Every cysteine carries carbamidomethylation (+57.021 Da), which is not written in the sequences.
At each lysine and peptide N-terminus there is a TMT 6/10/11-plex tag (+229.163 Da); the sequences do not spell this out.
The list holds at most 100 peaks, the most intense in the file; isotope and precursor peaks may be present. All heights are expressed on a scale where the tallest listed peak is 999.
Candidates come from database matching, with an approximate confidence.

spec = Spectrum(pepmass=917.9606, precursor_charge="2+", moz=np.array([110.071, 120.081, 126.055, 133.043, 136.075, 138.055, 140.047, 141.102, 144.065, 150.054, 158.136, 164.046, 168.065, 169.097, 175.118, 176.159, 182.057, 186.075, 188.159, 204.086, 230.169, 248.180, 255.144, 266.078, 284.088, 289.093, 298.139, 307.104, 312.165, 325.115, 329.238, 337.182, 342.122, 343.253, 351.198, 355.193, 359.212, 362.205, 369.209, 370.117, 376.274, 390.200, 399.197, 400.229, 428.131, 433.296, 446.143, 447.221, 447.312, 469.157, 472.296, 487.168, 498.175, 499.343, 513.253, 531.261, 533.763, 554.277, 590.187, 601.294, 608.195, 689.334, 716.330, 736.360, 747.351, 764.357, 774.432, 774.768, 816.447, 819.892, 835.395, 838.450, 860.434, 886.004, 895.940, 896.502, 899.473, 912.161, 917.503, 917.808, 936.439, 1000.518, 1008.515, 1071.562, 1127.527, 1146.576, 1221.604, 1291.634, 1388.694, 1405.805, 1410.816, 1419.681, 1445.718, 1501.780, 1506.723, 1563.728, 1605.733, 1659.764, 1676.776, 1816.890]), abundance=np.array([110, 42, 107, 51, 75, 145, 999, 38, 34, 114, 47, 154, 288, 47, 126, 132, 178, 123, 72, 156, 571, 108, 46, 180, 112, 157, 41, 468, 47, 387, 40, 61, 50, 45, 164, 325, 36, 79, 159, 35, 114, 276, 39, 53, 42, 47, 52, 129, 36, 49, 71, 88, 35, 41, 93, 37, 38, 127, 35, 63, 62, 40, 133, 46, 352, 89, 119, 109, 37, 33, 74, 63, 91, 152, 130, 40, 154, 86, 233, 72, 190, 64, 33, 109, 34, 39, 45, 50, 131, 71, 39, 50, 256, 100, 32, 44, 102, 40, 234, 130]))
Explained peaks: 175.118: y1, 689.334: y7, 899.473: y9, 1000.518: y10, 1071.562: y11, 1291.634: y13, 1388.694: y14, 1445.718: y15, 390.200: b1, 447.221: b2, 601.294: b4, 764.357: b5, 835.395: b6, 936.439: b7, 1146.576: b9, 1419.681: b12, 1506.723: b13, 1563.728: b14, 255.144: y2-NH3, 312.165: y3-NH3, 399.197: y4-NH3, 362.205: a1, 736.360: a5, 133.043: immonium C(cam), 136.075: immonium Y, 230.169: tag ion
ID: CGPGYATPIAAMSGPR
Confidence: very strong, 99%
Modifications: only the fixed ones
Calculated monoisotopic mass: 1833.9069 Da
Precursor mass error: -0.1 ppm
Backbone bonds with an ion: 12 of 15
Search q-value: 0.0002
Protein match: Methanethiol oxidase (NEMVEDRAFT_v1g105540, A7S5L3)
Taxon: Nematostella vectensis
Order taken from the database: P8-I9, A10-M12

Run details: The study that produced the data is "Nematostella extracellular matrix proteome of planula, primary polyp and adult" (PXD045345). Organism: Nematostella vectensis. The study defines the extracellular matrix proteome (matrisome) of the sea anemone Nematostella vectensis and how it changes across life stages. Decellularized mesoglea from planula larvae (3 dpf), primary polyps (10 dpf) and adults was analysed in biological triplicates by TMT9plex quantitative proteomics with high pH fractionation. Sample details: material: decellularized mesoglea (extracellular matrix). Digestion was done with trypsin. Spectrometer: Q Exactive.